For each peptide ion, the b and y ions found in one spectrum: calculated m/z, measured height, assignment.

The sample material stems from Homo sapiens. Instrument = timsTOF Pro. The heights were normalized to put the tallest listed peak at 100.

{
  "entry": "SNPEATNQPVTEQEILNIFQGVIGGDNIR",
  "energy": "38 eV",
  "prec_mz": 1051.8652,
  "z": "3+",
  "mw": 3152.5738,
  "peaks": [[402.246,56,"y(3)+"],[428.178,100,"b(4)+"],[499.215,95,"b(5)+"],[517.273,45,"y(4)+"],[574.294,38,"y(5)+"],[588.312,74,"y(11)++"],[600.262,68,"b(6)+"],[631.316,71,"y(6)+"],[701.875,62,"y(13)++"],[714.305,65,"b(7)+"],[744.400,82,"y(7)+"],[842.364,49,"b(8)+"],[843.468,54,"y(8)+"],[879.481,71,"y(16)++"],[900.490,68,"y(9)+"],[943.510,61,"y(17)++"],[1028.548,77,"y(10)+"],[1038.485,33,"b(10)+"],[1139.533,37,"b(11)+"],[1156.616,87,"y(21)++"],[1175.617,70,"y(11)+"],[1328.190,59,"y(24)++"]]
}

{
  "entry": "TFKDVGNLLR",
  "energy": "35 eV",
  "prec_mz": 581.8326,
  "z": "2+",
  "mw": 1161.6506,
  "peaks": [[492.245,35,"b(4)+"],[515.330,30,"y(4)+"],[572.352,44,"y(5)+"],[671.420,19,"y(6)+"],[786.447,100,"y(7)+"],[914.542,32,"y(8)+"],[1061.610,22,"y(9)+"]]
}

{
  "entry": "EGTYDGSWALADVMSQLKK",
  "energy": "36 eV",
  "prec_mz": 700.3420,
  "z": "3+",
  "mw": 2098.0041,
  "peaks": [[516.350,6,"y(4)+"],[566.823,56,"y(10)++"],[602.342,84,"y(11)++"],[603.382,58,"y(5)+"],[710.263,53,"b(7)+"],[734.423,60,"y(6)+"],[738.898,70,"y(13)++"],[767.408,100,"y(14)++"],[824.922,45,"y(15)++"],[833.491,59,"y(7)+"],[906.453,43,"y(16)++"],[948.518,47,"y(8)+"],[956.977,70,"y(17)++"],[1019.555,78,"y(9)+"],[1132.639,42,"y(10)+"],[1203.677,34,"y(11)+"]]
}

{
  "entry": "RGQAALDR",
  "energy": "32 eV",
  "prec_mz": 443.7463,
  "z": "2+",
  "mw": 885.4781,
  "peaks": [[413.226,44,"b(4)+"],[474.267,25,"y(4)+"],[484.263,92,"b(5)+"],[545.304,94,"y(5)+"],[597.347,38,"b(6)+"],[673.363,39,"y(6)+"],[712.374,64,"b(7)+"],[730.384,100,"y(7)+"]]
}

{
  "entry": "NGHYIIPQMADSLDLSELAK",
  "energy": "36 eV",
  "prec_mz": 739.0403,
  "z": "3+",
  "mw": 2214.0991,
  "peaks": [[460.277,83,"y(4)+"],[472.194,100,"b(4)+"],[547.309,62,"y(5)+"],[585.278,76,"b(5)+"],[620.793,81,"b(11)++"],[660.393,41,"y(6)+"],[698.362,63,"b(6)+"],[775.420,41,"y(7)+"],[795.415,83,"b(7)+"],[923.473,66,"b(8)+"],[1054.514,59,"b(9)+"],[1090.563,20,"y(10)+"],[1161.600,56,"y(11)+"],[1292.640,92,"y(12)+"]]
}

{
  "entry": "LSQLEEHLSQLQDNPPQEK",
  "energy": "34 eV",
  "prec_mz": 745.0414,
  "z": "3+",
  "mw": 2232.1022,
  "peaks": [[478.228,100,"y(8)++"],[501.267,54,"y(4)+"],[519.267,65,"b(9)++"],[583.296,81,"b(10)++"],[598.320,35,"y(5)+"],[598.799,51,"y(10)++"],[639.838,58,"b(11)++"],[712.362,48,"y(6)+"],[761.381,52,"b(13)++"],[818.402,64,"b(14)++"],[827.389,44,"y(7)+"],[831.908,58,"y(14)++"],[837.410,33,"b(7)+"],[896.429,62,"y(15)++"],[950.494,25,"b(8)+"],[952.971,66,"y(16)++"],[955.448,34,"y(8)+"],[1017.000,40,"y(17)++"],[1037.526,12,"b(9)+"],[1060.516,66,"y(18)++"],[1165.585,7,"b(10)+"],[1283.623,36,"y(11)+"]]
}

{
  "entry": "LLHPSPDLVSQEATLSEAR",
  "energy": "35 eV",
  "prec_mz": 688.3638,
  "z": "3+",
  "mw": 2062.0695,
  "peaks": [[323.190,68,"b(6)++"],[364.234,36,"b(3)+"],[375.199,66,"y(3)+"],[462.231,37,"y(4)+"],[548.319,45,"b(5)+"],[575.315,85,"y(5)+"],[676.362,63,"y(6)+"],[744.888,100,"b(14)++"],[747.400,52,"y(7)+"],[758.386,81,"y(14)++"],[760.399,50,"b(7)+"],[873.483,50,"b(8)+"],[876.442,42,"y(8)+"],[972.551,41,"b(9)+"],[1004.501,38,"y(9)+"],[1059.583,21,"b(10)+"],[1091.533,54,"y(10)+"]]
}

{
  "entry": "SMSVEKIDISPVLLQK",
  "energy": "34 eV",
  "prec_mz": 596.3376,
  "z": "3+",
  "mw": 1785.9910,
  "peaks": [[275.171,52,"y(2)+"],[349.234,7,"y(6)++"],[388.255,37,"y(3)+"],[501.340,43,"y(4)+"],[600.408,56,"y(5)+"],[662.318,50,"b(6)+"],[697.461,60,"y(6)+"],[775.402,49,"b(7)+"],[784.493,100,"y(7)+"],[784.967,60,"y(14)++"],[890.429,37,"b(8)+"],[897.577,34,"y(8)+"],[1012.604,33,"y(9)+"],[1125.688,16,"y(10)+"],[1253.783,5,"y(11)+"],[1382.825,22,"y(12)+"]]
}